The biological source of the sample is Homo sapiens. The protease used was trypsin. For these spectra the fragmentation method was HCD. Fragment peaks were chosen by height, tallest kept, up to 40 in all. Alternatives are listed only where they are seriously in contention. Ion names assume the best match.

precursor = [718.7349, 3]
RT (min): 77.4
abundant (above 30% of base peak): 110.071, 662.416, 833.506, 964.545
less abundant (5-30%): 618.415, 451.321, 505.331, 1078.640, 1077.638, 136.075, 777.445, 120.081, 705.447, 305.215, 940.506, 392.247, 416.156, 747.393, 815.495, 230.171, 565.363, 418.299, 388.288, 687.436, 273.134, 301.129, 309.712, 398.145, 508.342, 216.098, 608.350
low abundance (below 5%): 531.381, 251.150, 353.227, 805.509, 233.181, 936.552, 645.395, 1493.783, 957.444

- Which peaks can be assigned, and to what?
  451.321  y1
565.363  y2
662.416  y3
777.445  y4
940.506  y5
392.247  b1
505.331  b2
618.415  b3
705.447  b4
833.506  b5
964.545  b6
1077.638  b7
645.395  y3-17
687.436  b4-18
815.495  b5-18
805.509  a5
936.552  a6
216.098  int. SQ
251.150  int. LH
273.134  int. HY-28
301.129  int. HY
416.156  int. HYD
110.071  imm. H
136.075  imm. Y
305.215  whole tag
1078.640  b7 13C

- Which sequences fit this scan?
  (+304.21)-SLLSQMLHYDPNK(+304.21)
Confidence in the match: almost certain